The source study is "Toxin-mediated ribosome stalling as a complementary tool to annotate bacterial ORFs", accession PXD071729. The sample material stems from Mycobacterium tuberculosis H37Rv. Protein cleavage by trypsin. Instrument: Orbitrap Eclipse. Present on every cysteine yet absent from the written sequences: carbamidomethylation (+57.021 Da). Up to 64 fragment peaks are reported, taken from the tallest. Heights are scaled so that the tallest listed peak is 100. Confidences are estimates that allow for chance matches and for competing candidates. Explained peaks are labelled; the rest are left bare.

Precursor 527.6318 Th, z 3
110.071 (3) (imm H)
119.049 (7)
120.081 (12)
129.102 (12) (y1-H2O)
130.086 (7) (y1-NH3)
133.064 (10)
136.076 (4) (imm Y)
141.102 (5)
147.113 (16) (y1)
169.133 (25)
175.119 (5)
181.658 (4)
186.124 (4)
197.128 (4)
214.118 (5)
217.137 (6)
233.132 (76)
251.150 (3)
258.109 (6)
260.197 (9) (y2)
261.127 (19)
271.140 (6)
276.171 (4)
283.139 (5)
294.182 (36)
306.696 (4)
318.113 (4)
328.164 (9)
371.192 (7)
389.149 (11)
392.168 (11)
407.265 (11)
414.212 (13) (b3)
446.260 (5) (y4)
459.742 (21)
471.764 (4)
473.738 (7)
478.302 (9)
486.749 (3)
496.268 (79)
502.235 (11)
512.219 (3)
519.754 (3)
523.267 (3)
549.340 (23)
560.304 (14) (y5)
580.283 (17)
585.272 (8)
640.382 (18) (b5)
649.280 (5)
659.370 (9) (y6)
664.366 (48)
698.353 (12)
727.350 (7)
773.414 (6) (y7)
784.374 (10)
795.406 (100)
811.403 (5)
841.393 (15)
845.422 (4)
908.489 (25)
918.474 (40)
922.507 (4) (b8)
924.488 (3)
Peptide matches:
* YIHLIPANVNADIK 90%
Elemental formula: C73H117N19O20
Intensity explained: 14%
Cleavages seen: 8 of 13
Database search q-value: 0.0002
Source protein: Mce-family protein Mce1A (mce1A, Q79FZ9)
Location: 98-111
Species: Mycobacterium tuberculosis
Observed mass: 1579.874 Da
Order not fixed by the main ion series: Y1-H3, P6-A7, A11-D12
Another precursor seems to contribute: M[+15.9949]LMDAAIFK, charge 2, m/z 528.27; its peaks: b2 261.127, y2 294.182, b3 392.168, y3 407.265, y4 478.302, y5 549.340, y6 664.366, y7 795.406, y8 908.489